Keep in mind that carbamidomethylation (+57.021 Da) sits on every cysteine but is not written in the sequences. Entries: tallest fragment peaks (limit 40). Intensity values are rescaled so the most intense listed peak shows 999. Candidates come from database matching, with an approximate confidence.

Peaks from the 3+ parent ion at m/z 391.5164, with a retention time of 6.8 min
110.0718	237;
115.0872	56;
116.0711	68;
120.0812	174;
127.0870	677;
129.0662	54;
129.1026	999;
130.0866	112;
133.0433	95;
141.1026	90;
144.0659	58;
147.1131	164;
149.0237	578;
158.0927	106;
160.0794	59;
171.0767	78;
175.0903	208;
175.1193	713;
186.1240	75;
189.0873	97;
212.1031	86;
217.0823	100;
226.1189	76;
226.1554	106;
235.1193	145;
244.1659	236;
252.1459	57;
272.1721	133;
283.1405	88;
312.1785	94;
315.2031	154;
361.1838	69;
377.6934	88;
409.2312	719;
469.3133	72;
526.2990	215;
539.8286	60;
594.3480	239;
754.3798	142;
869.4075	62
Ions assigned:
| m/z | ion |
|---|---|
| 175.12 | y1+ |
| 312.18 | y2+ |
| 409.23 | y3+ |
| 594.35 | y5+ |
| 754.38 | y6+ |
| 377.69 | y6++ |
| 869.41 | y7+ |
| 158.09 | y1-NH3+ |
| 175.09 | a2+ |
| 110.07 | immonium H |
| 133.04 | immonium C(cam) |
Suggested sequence: AMTDCGKPHR (99%)
PTMs: only the fixed ones | Chemical formula: C46H77N17O15S2 | Calculated monoisotopic mass: 1171.5226 Da | Intensity explained: 35% | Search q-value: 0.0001 | Organism: Mus musculus

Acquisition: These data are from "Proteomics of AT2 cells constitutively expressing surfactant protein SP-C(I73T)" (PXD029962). Sample: Mus musculus. Peptides were generated by digestion with trypsin. Data were collected with HCD fragmentation on Q Exactive HF.